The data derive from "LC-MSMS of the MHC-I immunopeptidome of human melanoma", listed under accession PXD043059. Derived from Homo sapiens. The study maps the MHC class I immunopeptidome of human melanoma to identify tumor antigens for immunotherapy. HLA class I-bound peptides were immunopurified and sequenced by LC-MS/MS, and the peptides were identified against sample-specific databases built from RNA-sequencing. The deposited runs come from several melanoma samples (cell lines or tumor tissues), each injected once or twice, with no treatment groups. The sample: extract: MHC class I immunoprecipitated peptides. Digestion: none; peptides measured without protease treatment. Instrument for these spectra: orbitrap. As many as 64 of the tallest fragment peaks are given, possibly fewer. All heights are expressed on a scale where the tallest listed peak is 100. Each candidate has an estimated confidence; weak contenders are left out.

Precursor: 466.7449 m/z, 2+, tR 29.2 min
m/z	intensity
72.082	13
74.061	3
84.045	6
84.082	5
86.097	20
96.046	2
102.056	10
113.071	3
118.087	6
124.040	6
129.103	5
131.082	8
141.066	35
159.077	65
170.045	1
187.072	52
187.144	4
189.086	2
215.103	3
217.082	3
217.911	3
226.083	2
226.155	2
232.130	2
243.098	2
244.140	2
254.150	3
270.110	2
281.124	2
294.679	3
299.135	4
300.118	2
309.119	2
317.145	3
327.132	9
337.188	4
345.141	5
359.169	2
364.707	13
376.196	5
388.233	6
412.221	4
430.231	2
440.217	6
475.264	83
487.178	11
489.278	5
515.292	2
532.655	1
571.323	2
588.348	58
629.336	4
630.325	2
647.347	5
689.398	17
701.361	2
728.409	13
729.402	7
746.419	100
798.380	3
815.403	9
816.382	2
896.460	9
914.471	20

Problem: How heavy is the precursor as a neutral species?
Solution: 931.475 Da [(m/z − 1.00728) × 2].

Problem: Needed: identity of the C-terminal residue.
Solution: V = valine.

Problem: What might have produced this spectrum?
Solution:
- GEGTISRNV 0.99

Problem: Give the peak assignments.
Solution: 72.082 (immonium V), 74.061 (immonium T), 84.045 (immonium E-H2O), 86.097 (immonium L/I), 102.056 (immonium E), 118.087 (y1), 159.077 (a2), 187.072 (b2), 215.103 (y2-NH3), 226.083 (b3-H2O), 232.130 (y2), 244.140 (int. SR), 294.679 (y5^2), 317.145 (a4), 327.132 (b4-H2O), 345.141 (b4), 364.707 (y7-H2O^2), 388.233 (y3), 440.217 (b5-H2O), 475.264 (y4), 571.323 (y5-NH3), 588.348 (y5), 689.398 (y6), 701.361 (b7), 728.409 (y7-H2O), 746.419 (y7), 798.380 (b8-NH3), 815.403 (b8)